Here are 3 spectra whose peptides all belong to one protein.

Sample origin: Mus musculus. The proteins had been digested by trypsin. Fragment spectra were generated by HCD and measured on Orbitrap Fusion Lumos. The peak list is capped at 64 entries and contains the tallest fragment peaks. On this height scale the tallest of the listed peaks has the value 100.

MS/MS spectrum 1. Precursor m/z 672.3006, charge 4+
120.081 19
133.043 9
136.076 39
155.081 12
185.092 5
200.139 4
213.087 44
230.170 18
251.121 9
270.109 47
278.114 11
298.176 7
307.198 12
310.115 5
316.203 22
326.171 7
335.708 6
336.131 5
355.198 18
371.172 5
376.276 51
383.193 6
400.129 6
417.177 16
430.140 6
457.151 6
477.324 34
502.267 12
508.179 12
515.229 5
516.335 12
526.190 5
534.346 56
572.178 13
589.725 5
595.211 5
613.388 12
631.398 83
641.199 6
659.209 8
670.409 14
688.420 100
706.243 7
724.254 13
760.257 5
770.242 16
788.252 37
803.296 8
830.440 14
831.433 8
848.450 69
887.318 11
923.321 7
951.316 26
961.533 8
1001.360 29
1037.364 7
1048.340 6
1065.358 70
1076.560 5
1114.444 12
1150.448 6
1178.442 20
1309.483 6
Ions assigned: 688.420 is y5, 631.398 is y4, 1065.358 is b9, 848.450 is y6, 534.346 is y3, 376.276 is y1, 270.109 is GPD internal, 213.087 is PD internal, 136.076 is immonium Y, 788.252 is b7, 477.324 is y2, 1001.360 is b9-CH4SO, 951.316 is b8, 316.203 is y4(2+), 1178.442 is b10, 120.081 is immonium F, 230.170 is intact tag, 770.242 is b7-H2O, 417.177 is FGPD internal, 670.409 is y5-H2O, 830.440 is y6-H2O, 572.178 is b5, 724.254 is b7-CH4SO, 155.081 is GP internal, 508.179 is b5-CH4SO, 516.335 is y3-H2O, 1114.444 is b10-CH4SO, 307.198 is y4-H2O(2+), 613.388 is y4-H2O, 278.114 is YN internal, 887.318 is b8-CH4SO, 133.043 is immonium C(cam), 961.533 is y7, 659.209 is b6, 326.171 is PDI internal, 923.321 is a8, 1037.364 is a9, 1309.483 is b11, 335.708 is y5-H2O(2+), 1048.340 is b9-NH3, 383.193 is GPDI internal, 1150.448 is a10, 400.129 is b3, 457.151 is b4, 641.199 is b6-H2O, 595.211 is b6-CH4SO, 589.725 is b10(2+), 336.131 is b3-CH4SO, 760.257 is a7, 185.092 is PD-CO internal, 1076.560 is y8, 310.115 is HGD internal
Possible peptides:
1. DM(+15.99)HGDSEYNIMFGPDIC(+57.02)GPGTK(+229.16)	95%
2. DMH(+15.99)GDSEYNIMFGPDIC(+57.02)GPGTK(+229.16)	5%

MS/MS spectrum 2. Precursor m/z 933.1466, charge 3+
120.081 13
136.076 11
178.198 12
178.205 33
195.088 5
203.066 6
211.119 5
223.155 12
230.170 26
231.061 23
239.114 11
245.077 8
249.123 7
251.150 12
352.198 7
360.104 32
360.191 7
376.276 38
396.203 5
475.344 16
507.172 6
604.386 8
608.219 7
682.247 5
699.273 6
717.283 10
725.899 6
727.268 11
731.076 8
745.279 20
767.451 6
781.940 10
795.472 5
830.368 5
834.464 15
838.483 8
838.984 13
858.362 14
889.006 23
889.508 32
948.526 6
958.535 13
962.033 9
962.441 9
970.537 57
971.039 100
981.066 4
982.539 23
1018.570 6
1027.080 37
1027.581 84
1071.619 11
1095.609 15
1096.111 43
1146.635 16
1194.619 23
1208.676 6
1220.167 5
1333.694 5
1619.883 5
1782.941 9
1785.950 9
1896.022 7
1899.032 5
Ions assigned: 971.039 is y14(2+) isotope, 1027.581 is y15(2+) isotope, 970.537 is y14(2+), 376.276 is y1, 1027.080 is y15(2+), 889.508 is y13(2+) isotope, 360.104 is b3, 230.170 is intact tag, 1194.619 is y8, 982.539 is y6, 231.061 is b2, 889.006 is y13(2+), 745.279 is b6, 475.344 is y2, 1095.609 is y16(2+), 858.362 is b7, 120.081 is immonium F, 838.984 is y12(2+) isotope, 223.155 is HL-CO internal, 251.150 is HL internal, 136.076 is immonium Y, 239.114 is TH internal, 727.268 is b6-H2O, 717.283 is a6, 781.940 is y11(2+), 962.033 is y14-NH3(2+), 604.386 is y3, 245.077 is DE internal, 838.483 is y12(2+), 608.219 is b5, 352.198 is THL internal, 249.123 is FT internal, 1018.570 is y15-NH3(2+), 767.451 is y4, 203.066 is a2, 507.172 is b4, 830.368 is a7, 1333.694 is y9-NH3, 211.119 is TH-CO internal
Possible peptides:
1. DDEFTHLYTLIVRPDNTYEVK(+229.16)	99%

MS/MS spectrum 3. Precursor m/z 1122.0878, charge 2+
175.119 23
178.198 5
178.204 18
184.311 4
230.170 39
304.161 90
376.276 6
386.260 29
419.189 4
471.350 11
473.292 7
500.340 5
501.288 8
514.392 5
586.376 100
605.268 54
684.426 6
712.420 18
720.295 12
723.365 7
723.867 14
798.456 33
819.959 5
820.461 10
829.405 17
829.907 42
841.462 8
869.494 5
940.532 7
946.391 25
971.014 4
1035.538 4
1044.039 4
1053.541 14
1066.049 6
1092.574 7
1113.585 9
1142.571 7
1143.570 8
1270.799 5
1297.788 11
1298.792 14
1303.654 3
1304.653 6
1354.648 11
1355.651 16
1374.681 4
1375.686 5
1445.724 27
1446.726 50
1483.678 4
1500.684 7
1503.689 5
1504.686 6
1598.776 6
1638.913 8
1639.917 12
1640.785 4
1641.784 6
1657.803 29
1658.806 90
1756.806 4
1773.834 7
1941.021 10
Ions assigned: 586.376 is b3, 304.161 is y2, 605.268 is y4, 230.170 is intact tag, 798.456 is b5, 1657.803 is y12, 1445.724 is y10, 946.391 is y7, 175.119 is y1, 712.420 is PDAAK(+229.16) internal, 829.405 is y12(2+), 1298.792 is b8 isotope, 720.295 is y5, 1639.917 is b11 isotope, 471.350 is b2, 1297.788 is b8, 820.461 is b11(2+) isotope, 1113.585 is prec-NH3(2+), 1638.913 is b11, 940.532 is b7, 723.365 is y10(2+), 473.292 is K(+229.16)D internal, 1641.784 is y12-NH3 isotope, 819.959 is b11(2+), 500.340 is AAK(+229.16) internal, 869.494 is b6, 1375.686 is y9 isotope, 1374.681 is y9, 419.189 is y3, 1640.785 is y12-NH3, 1303.654 is y8
Possible peptides:
1. IK(+229.16)DPDAAK(+229.16)PEDWDER	99%

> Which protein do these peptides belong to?
Calreticulin (Calr, P14211).

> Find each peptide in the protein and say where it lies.
DMHGDSEYNIMFGPDICGPGTK (121-142), DDEFTHLYTLIVRPDNTYEVK (165-185), IKDPDAAKPEDWDER (208-222).

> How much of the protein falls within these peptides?
They cover 58 of 416 residues (14%).